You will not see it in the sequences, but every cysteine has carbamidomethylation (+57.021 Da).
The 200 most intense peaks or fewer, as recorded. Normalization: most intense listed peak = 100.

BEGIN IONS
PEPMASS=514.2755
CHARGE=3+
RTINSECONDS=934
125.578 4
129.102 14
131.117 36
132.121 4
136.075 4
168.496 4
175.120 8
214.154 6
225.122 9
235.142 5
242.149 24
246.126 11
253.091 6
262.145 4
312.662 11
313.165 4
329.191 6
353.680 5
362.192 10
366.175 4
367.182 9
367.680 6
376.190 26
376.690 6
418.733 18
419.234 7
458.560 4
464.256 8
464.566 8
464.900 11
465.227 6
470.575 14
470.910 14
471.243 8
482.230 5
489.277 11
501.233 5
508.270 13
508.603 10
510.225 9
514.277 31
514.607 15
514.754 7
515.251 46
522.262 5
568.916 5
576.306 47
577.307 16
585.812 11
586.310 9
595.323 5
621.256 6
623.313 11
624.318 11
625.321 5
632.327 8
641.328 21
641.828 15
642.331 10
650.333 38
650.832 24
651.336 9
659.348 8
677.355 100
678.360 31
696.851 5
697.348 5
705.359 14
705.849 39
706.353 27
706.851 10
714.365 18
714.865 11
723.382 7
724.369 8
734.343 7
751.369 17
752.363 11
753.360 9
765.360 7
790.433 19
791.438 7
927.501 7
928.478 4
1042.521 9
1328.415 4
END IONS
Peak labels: 175.120 y1 +R, 376.190 y3 +NS, 489.277 y4 +L, 576.306 y5 +S, 677.355 y6 +T, 790.433 y7 +L, 927.501 y8 +H, 464.256 y8 2+, 1042.521 y9 +D, 585.812 y10 2+ +K, 650.333 y11 2+ +E, 714.365 y12 2+ +Q, 242.149 b2 +LQ, 751.369 b6, 659.348 y6-H2O, 641.328 y11-H2O 2+, 705.359 y12-H2O 2+, 705.849 y12-NH3 2+, 225.122 b2-NH3, 734.343 b6-NH3, 367.182 b6-H2O 2+, 214.154 a2, 508.270 p-H2O 3+, 253.091 internal DH, 366.175 internal DHL, 510.225 internal EKDH, 508.603 p-H2O 3+ iso1, 577.307 y5 iso1, 586.310 y10 2+ iso1, 641.828 y11-H2O 2+ iso1, 642.331 y11-H2O 2+ iso2, 650.832 y11 2+ iso1, 651.336 y11 2+ iso2, 678.360 y6 iso1, 706.353 y12-NH3 2+ iso1, 706.851 y12-NH3 2+ iso2, 714.865 y12 2+ iso1, 791.438 y7 iso1
Matches:
* LQEKDHLTSLNSR (confidence 99%)
Chemical formula: C64H109N21O23
Intensity explained: 60%
Bonds covered: 11 of 12
Order not fixed by the main ion series: N11-S12

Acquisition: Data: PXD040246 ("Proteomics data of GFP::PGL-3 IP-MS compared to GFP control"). The sample was taken from Caenorhabditis elegans. Experimental condition: material: embryos; treatment: heat stress (26 °C); extract: GFP-Trap immunoprecipitation. The proteins had been digested by trypsin. Which instrument and fragmentation? Orbitrap Exploris 480 and HCD.